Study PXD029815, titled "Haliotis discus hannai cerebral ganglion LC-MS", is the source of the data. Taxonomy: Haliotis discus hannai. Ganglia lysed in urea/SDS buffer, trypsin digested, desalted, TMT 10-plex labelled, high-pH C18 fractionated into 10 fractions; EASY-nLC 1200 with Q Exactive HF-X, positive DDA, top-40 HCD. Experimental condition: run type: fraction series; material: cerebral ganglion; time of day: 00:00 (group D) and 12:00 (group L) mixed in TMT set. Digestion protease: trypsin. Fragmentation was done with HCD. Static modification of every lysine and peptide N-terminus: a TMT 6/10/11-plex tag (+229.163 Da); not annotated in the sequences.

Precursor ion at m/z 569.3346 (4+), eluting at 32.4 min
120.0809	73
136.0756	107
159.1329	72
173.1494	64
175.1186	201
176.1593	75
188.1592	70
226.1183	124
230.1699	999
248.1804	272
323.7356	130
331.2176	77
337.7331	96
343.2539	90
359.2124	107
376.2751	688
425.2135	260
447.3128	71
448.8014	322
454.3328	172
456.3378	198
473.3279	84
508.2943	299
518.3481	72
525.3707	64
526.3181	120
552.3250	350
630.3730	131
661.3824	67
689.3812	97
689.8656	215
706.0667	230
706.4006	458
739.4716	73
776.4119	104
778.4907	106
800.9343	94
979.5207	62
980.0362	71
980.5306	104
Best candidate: SKPEDTFDYKK
How sure: 0.65
Measured neutral mass: 2273.309 Da
Peak assignments: {"immonium F": 120.0809, "immonium Y": 136.0756, "tag ion": 230.1699, "b2^2": 337.7331, "y1": 376.2751, "y3^2": 448.8014, "b5^2": 508.2943, "y6^2": 630.3730, "b8^2": 689.8656, "y9^2": 800.9343}